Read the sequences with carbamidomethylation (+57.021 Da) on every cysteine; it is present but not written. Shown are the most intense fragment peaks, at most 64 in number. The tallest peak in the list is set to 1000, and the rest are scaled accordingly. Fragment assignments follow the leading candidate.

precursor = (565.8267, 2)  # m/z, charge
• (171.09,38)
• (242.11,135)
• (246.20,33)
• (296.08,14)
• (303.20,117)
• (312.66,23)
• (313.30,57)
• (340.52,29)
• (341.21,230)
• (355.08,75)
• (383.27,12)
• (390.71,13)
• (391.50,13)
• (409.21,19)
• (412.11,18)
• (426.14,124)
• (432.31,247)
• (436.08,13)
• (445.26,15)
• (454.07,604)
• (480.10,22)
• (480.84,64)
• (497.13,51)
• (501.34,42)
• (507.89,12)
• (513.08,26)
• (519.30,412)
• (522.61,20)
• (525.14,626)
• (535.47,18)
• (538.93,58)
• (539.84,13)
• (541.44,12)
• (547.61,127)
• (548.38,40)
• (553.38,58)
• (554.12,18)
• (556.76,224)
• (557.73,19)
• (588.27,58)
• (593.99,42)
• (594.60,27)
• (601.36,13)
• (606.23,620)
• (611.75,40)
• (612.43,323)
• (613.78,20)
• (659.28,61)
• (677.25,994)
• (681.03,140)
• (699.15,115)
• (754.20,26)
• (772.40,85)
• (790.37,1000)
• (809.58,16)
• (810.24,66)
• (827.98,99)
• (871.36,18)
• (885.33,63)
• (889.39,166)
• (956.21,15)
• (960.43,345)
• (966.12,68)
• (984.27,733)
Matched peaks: 246.20 -> y2 +VK, 303.20 -> y3 +G, 432.31 -> y4 +E, 519.30 -> y5 +S, 606.23 -> y6 +S, 677.25 -> y7 +A, 790.37 -> y8 +L, 889.39 -> y9 +V, 960.43 -> y10 +A, 480.84 -> y10++, 171.09 -> b2 +AV, 242.11 -> b3 +A, 341.21 -> b4 +V, 454.07 -> b5 +L, 525.14 -> b6 +A, 612.43 -> b7 +S, 699.15 -> b8 +S, 885.33 -> b10 +EG, 984.27 -> b11 +V, 588.27 -> y6-H2O, 659.28 -> y7-H2O, 772.40 -> y8-H2O, 810.24 -> b9-H2O, 313.30 -> a4, 426.14 -> a5, 556.76 -> parent-H2O++
Putative peptide: AVAVLASSEGVK - 0.99
Modified residues: none; Elemental formula: C49H87N13O17; Calculated mass: 1129.6343 Da; Intensity explained: 85%; Cleavages seen: 10 of 11; Residues whose order the peaks leave open: A1-V2

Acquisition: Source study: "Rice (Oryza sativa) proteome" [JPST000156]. The sample was sourced from Oryza sativa. The digest was prepared with trypsin. Run on LTQ Orbitrap. The fragment scans are low resolution (about ±0.5 m/z).